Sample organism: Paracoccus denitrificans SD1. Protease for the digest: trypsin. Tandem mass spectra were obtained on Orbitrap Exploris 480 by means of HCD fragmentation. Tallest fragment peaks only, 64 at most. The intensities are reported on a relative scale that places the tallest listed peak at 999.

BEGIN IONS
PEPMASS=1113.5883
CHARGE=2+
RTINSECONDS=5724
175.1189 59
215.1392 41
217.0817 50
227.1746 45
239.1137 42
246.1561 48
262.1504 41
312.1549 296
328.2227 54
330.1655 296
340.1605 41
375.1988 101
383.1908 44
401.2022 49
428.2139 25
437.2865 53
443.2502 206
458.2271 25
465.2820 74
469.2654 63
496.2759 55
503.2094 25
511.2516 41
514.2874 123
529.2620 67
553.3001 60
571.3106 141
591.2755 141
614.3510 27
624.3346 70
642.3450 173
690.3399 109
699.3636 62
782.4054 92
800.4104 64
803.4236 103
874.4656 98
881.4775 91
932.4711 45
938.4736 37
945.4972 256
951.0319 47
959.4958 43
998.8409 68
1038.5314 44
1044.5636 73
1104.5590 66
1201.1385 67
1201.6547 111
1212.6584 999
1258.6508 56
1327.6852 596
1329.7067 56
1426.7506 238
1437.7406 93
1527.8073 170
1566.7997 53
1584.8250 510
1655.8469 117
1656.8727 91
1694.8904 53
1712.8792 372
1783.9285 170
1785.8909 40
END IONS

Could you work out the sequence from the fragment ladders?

Precursor m/z 1113.5883 at 2+ works out to 2225.162 Da neutral mass.

Here is the y series, read from the C-terminus and starting from water plus a proton (19.018):
y1 175.1189: +156.1011 = R
y2 246.1561: +71.0372 = A
y3 375.1988: +129.0427 = E
y5 591.2755: +216.0767 = possibly C + L/I, or D + T, or E + S
y6 690.3399: +99.0644 = V
y7 803.4236: +113.0837 = L/I
y8 874.4656: +71.0420 = A
y9 945.4972: +71.0316 = A
y10 1044.5636: +99.0664 = V
y12 1212.6584: +168.0948 = possibly A + P
y13 1327.6852: +115.0268 = D
y14 1426.7506: +99.0654 = V
y15 1527.8073: +101.0567 = T
y16 1584.8250: +57.0177 = G
y17 1655.8469: +71.0219 = A
y18 1712.8792: +57.0323 = G
y19 1783.9285: +71.0493 = A
Final y -> MH+: 442.24 = a stretch that the mass alone does not identify

b ladder (N-terminus first), start = proton (1.007):
b2 217.0817: +216.0744 = possibly C + L/I, or D + T, or E + S
b3 330.1655: +113.0838 = L/I
b4 443.2502: +113.0847 = L/I
b5 514.2874: +71.0372 = A
b6 571.3106: +57.0232 = G
b7 642.3450: +71.0344 = A
b8 699.3636: +57.0186 = G
b9 800.4104: +101.0468 = T

From these steps alone: [216.0744 Da]LLAGAGTVD[168.0948 Da]VAALV[216.0767 Da]EAR. Read L as L or I.

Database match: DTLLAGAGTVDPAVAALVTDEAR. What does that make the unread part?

216.0744 Da is DT, whose residues add up to 216.075.
168.0948 Da is PA, whose residues add up to 168.090.
216.0767 Da is TD, whose residues add up to 216.075.
The peptide's calculated mass is 2225.154 Da.

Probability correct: 0.99
Assigned peaks: {"y1": 175.12, "internal-TL": 215.14, "b2": 217.08, "internal-LL": 227.17, "y2": 246.16, "b3-H2O": 312.15, "internal-TLL": 328.22, "b3": 330.17, "y3": 375.20, "internal-VDPA": 383.19, "b4": 443.25, "b5-H2O": 496.28, "b5": 514.29, "b6-H2O": 553.30, "b6": 571.31, "y5": 591.28, "a7": 614.35, "b7-H2O": 624.33, "b7": 642.35, "y6": 690.34, "b8": 699.36, "b9-H2O": 782.41, "b9": 800.41, "y7": 803.42, "y8": 874.47, "b10-H2O": 881.48, "y9": 945.50, "y10": 1044.56, "y12": 1212.66, "y13": 1327.69, "y14": 1426.75, "y15": 1527.81, "y16-H2O": 1566.80, "y16": 1584.83, "y17": 1655.85, "y18-H2O": 1694.89, "y18": 1712.88, "y19": 1783.93}